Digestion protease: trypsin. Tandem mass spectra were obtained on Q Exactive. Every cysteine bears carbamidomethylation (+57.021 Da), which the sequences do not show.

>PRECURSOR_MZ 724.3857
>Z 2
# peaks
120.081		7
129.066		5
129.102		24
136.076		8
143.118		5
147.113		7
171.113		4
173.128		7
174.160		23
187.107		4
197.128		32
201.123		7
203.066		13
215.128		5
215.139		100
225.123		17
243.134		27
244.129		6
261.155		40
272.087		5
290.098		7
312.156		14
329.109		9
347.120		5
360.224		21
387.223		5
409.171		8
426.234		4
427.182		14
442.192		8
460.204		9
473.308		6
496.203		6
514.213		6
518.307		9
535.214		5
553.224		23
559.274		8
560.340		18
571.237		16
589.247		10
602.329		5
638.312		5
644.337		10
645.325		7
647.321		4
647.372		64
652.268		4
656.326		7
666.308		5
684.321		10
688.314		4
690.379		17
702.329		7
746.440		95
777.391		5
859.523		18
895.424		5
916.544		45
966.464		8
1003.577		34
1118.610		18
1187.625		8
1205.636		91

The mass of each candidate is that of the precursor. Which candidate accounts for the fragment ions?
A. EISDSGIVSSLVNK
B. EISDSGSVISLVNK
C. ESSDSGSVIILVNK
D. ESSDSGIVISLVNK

Answer: A (EISDSGIVSSLVNK). Number of matched b and y ions: 16 for A, 13 for B, 5 for C and 6 for D.

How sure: 0.99
Fragment ions: y1-H2O = 129.102, int(GI-CO) = 143.118, y1 = 147.113, int(GI) = 171.113, int(IS-CO) = 173.128, int(VS) = 187.107, int(IS) = 201.123, int(SD) = 203.066, a2 = 215.139, b2-H2O = 225.123, b2 = 243.134, y2-NH3 = 244.129, y2 = 261.155, int(SDS-H2O) = 272.087, int(SDS) = 290.098, b3-H2O = 312.156, int(SDSG) = 347.120, y3 = 360.224, int(IVSS) = 387.223, b4-H2O = 427.182, y4 = 473.308, b5-H2O = 514.213, y5 = 560.340, b6-H2O = 571.237, b6 = 589.247, y6 = 647.372, b7-H2O = 684.321, b7 = 702.329, y7 = 746.440, y8 = 859.523, y9 = 916.544, y10 = 1003.577, y11 = 1118.610, b12 = 1187.625, y12 = 1205.636